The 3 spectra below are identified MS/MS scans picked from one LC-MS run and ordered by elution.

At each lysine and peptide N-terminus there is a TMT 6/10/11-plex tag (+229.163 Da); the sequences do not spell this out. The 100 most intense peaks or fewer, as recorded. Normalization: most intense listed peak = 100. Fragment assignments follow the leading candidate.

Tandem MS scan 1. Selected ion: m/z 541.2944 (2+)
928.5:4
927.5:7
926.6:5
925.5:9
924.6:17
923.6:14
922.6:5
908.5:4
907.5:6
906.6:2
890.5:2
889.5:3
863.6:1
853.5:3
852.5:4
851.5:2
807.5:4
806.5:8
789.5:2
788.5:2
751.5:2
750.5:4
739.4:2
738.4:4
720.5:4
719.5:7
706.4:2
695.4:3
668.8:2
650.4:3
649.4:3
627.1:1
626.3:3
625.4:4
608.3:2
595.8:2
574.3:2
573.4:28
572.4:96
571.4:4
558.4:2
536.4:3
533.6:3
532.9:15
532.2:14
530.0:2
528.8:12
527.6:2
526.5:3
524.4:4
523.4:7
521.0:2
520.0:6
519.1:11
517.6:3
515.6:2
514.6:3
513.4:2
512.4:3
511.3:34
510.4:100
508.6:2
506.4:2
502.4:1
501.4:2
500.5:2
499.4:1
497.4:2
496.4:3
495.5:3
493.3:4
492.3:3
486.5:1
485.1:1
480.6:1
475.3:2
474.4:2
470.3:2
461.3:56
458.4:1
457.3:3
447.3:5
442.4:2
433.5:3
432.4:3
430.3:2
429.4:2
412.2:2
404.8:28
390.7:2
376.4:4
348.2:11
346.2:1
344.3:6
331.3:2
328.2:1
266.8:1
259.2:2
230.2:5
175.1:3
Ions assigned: 175.1 = y1+ +R | 510.4 = y4+ +FST | 625.4 = y5+ +N(deam) | 738.4 = y6+ +L | 344.3 = b1+ +N | 457.3 = b2+ +L | 572.4 = b3+ +N(deam) | 719.5 = b4+ +F | 806.5 = b5+ +S | 907.5 = b6+ +T | 492.3 = y4-H2O+ | 493.3 = y4-NH3+ | 788.5 = b5-H2O+ | 889.5 = b6-H2O+ | 429.4 = a2+ | 532.2 = precursor-H2O++ | 511.3 = y4+ isotope | 573.4 = b3+ isotope | 739.4 = y6+ isotope | 807.5 = b5+ isotope | 908.5 = b6+ isotope
Leading candidate: NLN(deam)FSTR
Assignment confidence: 99%

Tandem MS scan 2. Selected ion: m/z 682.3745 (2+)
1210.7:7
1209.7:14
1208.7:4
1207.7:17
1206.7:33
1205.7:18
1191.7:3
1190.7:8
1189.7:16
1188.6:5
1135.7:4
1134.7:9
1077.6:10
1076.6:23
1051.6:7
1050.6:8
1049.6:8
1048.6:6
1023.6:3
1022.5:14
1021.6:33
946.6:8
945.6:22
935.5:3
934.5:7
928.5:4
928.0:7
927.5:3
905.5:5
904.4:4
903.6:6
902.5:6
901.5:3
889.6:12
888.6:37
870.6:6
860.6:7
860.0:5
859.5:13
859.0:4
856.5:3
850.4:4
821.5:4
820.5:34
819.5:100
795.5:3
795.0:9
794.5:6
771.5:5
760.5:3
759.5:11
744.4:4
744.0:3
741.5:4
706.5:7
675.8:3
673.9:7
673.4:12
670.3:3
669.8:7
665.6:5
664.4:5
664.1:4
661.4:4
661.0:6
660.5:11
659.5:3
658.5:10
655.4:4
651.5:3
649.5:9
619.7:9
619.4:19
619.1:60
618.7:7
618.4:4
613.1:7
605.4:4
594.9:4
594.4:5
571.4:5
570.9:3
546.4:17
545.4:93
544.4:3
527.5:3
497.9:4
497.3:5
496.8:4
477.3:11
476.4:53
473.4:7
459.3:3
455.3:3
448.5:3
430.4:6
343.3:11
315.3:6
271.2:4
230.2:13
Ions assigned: 476.4 = y4+ | 605.4 = y5+ +E | 706.5 = y6+ +T | 819.5 = y7+ +L | 934.5 = y8+ +N(deam) | 1021.6 = y9+ +S | 343.3 = b1+ +L | 430.4 = b2+ +S | 545.4 = b3+ +N(deam) | 658.5 = b4+ +L | 759.5 = b5+ +T | 888.6 = b6+ +E | 945.6 = b7+ +G | 1076.6 = b8+ +M | 1189.7 = b9+ +L | 271.2 = y2-NH3+ | 527.5 = b3-H2O+ | 741.5 = b5-H2O+ | 870.6 = b6-H2O+ | 927.5 = b7-H2O+ | 928.5 = b7-NH3+ | 315.3 = a1+ | 673.4 = precursor-H2O++ | 477.3 = y4+ isotope | 546.4 = b3+ isotope | 659.5 = b4+ isotope | 760.5 = b5+ isotope | 820.5 = y7+ isotope | 889.6 = b6+ isotope | 935.5 = y8+ isotope | 946.6 = b7+ isotope | 1022.5 = y9+ isotope | 1077.6 = b8+ isotope | 1190.7 = b9+ isotope
Leading candidate: LSN(deam)LTEGMLR
Assignment confidence: 99%

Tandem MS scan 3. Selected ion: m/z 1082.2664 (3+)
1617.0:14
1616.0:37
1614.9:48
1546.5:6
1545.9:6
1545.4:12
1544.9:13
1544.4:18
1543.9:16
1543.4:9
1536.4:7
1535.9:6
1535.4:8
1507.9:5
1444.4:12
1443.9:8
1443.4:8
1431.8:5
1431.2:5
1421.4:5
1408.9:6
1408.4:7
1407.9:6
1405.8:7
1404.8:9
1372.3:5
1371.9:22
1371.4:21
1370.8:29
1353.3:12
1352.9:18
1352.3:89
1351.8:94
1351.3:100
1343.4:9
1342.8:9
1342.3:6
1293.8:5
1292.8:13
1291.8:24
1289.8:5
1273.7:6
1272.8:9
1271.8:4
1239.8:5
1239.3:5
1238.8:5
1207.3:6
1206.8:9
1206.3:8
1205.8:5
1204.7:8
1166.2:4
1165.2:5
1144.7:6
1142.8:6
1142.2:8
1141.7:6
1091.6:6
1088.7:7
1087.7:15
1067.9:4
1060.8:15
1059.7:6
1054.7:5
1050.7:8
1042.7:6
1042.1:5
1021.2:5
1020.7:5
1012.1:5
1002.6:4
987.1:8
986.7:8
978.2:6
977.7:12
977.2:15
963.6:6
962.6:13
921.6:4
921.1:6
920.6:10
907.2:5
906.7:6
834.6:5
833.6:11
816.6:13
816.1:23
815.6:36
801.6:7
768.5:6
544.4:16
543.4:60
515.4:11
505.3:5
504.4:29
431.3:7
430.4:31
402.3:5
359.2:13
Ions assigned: 504.4 = y4+ | 833.6 = y7+ +TLN(deam) | 962.6 = y8+ +E | 1091.6 = y9+ +E | 1204.7 = y10+ +L | 1291.8 = y11+ +S | 1404.8 = y12+ +L | 1614.9 = y14+ +PL | 986.7 = y15++ +K | 1050.7 = y16++ +Q | 1165.2 = y19++ +SAA | 1238.8 = y20++ +F | 1351.3 = y22++ +PQ | 1407.9 = y23++ +I | 1443.4 = y24++ +A | 359.2 = b1+ +E | 430.4 = b2+ +A | 543.4 = b3+ +I | 768.5 = b5+ +PQ | 1002.6 = b7+ +FS | 1144.7 = b9+ +AA | 1272.8 = b10+ +Q | 815.6 = b11++ +K | 920.6 = b13++ +PL | 977.2 = b14++ +L | 1020.7 = b15++ +S | 1141.7 = b17++ +LE | 1206.3 = b18++ +E | 1370.8 = b21++ +TLN(deam) | 1535.4 = b24++ +VTE | 402.3 = a2+ | 515.4 = a3+ | 431.3 = b2+ isotope | 505.3 = y4+ isotope | 544.4 = b3+ isotope | 834.6 = y7+ isotope | 963.6 = y8+ isotope | 1205.8 = y10+ isotope | 1292.8 = y11+ isotope | 1405.8 = y12+ isotope | 1616.0 = y14+ isotope
Leading candidate: EAIPQFSAAQKPLLSLEETLN(deam)VTER via the M+1 peak
Assignment confidence: 90%

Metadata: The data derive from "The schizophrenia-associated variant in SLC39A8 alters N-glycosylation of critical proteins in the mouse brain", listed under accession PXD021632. The sample was sourced from Mus musculus. The study asks whether the schizophrenia-associated A391T variant of the manganese transporter SLC39A8 changes protein N-glycosylation in the brain, using homozygous knock-in mice compared with wild type. Cortex N-glycopeptides from several mice were enriched, TMT-labelled, pooled and fractionated by high-pH reversed phase. These runs are fractions of one multiplexed pool. Cortex lysed in SDS, S-trap tryptic digestion, N-glycopeptide enrichment by HILIC and multi-lectin (ConA, WGA, RCA120), PNGase F deglycosylation, TMT 10-plex labelling, high-pH fractionation into 15 fractions, Orbitrap Fusion Lumos LC-MS/MS. Sample details: material: cerebral cortex; time: adult; extract: N-glycopeptides (HILIC and multi-lectin enrichment, PNGase F deglycosylated); fraction: 9. Protease used: trypsin. For these measurements the instrument was Orbitrap Fusion Lumos and fragmentation was done by CID. Fragments were measured at unit resolution, so match them within 0.5 m/z.